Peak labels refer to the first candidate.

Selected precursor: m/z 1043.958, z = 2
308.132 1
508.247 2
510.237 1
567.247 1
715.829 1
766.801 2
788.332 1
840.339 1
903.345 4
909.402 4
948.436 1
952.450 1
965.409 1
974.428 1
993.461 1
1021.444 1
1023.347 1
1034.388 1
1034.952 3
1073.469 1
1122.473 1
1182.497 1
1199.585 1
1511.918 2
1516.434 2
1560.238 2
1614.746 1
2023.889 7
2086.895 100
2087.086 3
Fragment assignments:
508.247  y(4)-CH4SO
510.237  b(5)
567.247  b(6)
788.332  y(6)
909.402  b(9)
1034.952  p-H2O^2
1614.746  y(14)-CH4SO
Sequences that fit:
1. AAHETGDQVYLNTDYSM(ox)R	0.60
Neutral mass: 2085.901 Da

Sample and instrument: Enzyme: trypsin. Acquisition instrument: timsTOF Pro.